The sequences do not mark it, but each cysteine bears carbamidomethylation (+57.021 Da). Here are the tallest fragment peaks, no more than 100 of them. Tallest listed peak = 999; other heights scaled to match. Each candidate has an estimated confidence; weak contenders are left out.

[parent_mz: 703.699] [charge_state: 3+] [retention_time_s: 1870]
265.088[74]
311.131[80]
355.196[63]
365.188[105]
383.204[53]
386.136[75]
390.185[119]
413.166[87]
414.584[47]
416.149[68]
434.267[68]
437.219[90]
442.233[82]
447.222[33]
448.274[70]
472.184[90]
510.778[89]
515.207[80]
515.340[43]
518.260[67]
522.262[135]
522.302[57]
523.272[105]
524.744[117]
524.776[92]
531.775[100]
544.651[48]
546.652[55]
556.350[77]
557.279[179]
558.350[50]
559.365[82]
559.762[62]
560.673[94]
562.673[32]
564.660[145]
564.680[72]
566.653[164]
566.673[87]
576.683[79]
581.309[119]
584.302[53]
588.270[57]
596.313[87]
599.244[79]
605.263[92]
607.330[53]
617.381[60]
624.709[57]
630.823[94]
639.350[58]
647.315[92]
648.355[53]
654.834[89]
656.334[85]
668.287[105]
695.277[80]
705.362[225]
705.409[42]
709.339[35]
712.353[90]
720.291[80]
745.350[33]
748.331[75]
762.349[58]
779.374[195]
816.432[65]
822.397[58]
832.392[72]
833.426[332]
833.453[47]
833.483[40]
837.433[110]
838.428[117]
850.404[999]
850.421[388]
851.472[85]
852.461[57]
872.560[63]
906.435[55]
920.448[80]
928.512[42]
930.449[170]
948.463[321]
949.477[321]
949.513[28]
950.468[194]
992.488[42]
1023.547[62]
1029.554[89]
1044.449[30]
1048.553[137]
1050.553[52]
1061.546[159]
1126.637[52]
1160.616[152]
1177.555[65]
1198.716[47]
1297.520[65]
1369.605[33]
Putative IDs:
- LHDLQDGAVVIDGQDVSTVK (prob. 0.90)
Modified residues: none
Elemental formula: C90H149N25O33
Explained intensity: 36%
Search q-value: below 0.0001
Protein: Multidrug resistance ABC transporter, ATP-binding and permease components (CCNA_03533, A0A0H3CF72)
Protein positions: 407-426
Measured neutral mass: 2108.075 Da
Stretches of unproven order: L1-Q5, D6-G7, G13-Q14, D15-V16, S17-K20
What each peak is: {"434.267": "y4", "648.355": "y6", "833.426": "y8", "948.463": "y9", "1061.546": "y10", "1160.616": "y11", "607.330": "b5", "779.374": "b7", "390.185": "b7++", "850.404": "b8", "949.477": "b9", "1048.553": "b10", "524.776": "b10++", "581.309": "b11++", "838.428": "b16++", "930.449": "y9-H2O", "522.262": "y10-H2O++", "762.349": "b7-NH3", "832.392": "b8-H2O"}

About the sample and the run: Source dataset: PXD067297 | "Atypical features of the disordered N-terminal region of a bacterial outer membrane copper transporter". Taxonomy: Caulobacter vibrioides NA1000. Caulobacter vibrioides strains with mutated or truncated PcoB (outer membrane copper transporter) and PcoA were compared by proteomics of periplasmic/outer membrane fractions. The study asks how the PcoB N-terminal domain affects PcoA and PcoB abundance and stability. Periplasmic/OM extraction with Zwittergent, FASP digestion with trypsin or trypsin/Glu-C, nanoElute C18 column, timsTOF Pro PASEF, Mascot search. Conditions of this sample: strain: NA1000; medium: PYE. Digestion: trypsin. Analysis was carried out on timsTOF Pro.